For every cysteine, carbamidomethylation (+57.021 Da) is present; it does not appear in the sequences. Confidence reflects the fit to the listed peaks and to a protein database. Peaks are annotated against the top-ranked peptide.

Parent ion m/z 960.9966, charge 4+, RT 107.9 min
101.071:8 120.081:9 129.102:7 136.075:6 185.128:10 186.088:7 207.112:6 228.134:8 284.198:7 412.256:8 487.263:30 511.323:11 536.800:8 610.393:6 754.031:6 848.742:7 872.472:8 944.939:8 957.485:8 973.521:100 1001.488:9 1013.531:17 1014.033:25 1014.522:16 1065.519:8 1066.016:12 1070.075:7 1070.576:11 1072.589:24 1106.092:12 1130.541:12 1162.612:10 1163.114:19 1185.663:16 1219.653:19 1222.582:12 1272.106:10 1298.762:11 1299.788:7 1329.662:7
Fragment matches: 973.521 y9; 487.263 y9++; 1072.589 y10; 536.800 y10++; 1185.663 y11; 1298.762 y12; 1070.075 y20++; 185.128 b2; 284.198 b3; 412.256 b4; 511.323 b5; 610.393 b6; 944.939 b17++; 1001.488 b18++; 1065.519 b19++; 1222.582 b22++; 1272.106 b23++; 186.088 int. GQ; 228.134 int. VQ; 101.071 immonium Q; 120.081 immonium F; 1066.016 b19++ isotope; 1070.576 y20++ isotope
Candidate sequences:
* ALVQVVNCN[Deamidated]GERVFDGELQEGQVLIVPQNFAVAAR	0.65
* ALVQVVN[Deamidated]CNGERVFDGELQEGQVLIVPQNFAVAAR	0.10

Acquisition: Digest: trypsin. Instrument: Orbitrap Exploris 480, HCD.